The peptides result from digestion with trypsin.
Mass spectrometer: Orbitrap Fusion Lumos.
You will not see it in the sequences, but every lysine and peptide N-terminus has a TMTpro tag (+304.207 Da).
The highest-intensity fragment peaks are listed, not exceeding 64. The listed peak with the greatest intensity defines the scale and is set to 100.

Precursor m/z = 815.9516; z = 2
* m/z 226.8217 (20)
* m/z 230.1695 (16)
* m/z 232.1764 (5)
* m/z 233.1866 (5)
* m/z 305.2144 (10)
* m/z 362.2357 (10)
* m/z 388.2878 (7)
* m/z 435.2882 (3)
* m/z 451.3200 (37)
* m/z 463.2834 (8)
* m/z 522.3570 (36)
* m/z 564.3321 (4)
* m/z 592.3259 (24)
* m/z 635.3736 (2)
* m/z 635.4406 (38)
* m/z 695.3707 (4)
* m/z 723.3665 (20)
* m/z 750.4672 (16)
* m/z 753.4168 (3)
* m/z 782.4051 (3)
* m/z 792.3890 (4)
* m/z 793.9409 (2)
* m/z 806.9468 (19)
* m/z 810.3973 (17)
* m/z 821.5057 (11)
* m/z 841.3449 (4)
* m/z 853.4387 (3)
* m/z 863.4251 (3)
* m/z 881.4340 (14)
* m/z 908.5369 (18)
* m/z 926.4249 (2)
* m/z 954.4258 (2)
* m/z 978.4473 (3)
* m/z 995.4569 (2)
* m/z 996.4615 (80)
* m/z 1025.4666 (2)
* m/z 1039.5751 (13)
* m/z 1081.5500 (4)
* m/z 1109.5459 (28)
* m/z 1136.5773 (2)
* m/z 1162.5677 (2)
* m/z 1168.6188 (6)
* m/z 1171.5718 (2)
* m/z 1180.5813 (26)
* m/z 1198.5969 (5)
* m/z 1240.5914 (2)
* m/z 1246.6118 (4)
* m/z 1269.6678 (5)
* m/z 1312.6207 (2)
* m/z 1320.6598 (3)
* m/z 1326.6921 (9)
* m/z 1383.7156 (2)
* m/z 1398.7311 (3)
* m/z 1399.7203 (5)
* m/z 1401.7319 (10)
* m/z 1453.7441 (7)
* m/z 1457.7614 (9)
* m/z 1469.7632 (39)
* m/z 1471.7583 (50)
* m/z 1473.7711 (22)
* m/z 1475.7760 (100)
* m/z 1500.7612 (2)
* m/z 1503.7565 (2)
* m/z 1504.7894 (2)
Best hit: GTEMSADIAK [99%]
PTMs: only the fixed ones
Monoisotopic mass: 1629.8893 Da
Error: -0.4 ppm
Explained intensity: 57%
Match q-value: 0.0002
Residues the ladder does not order: none
Assigned peaks: 305.21 [tag ion], 362.24 [b1], 435.29 [a2], 451.32 [y1], 463.28 [b2], 522.36 [y2], 564.33 [a3], 592.33 [b3], 635.44 [y3], 695.37 [a4], 723.37 [b4], 750.47 [y4], 782.41 [a5], 792.39 [b5-H2O], 806.95 [prec-H2O^2+], 810.40 [b5], 821.51 [y5], 853.44 [a6], 863.43 [b6-H2O], 881.43 [b6], 908.54 [y6], 978.45 [b7-H2O], 996.46 [b7], 1039.58 [y7], 1081.55 [a8], 1109.55 [b8], 1162.57 [b9-H2O], 1168.62 [y8], 1180.58 [b9], 1269.67 [y9]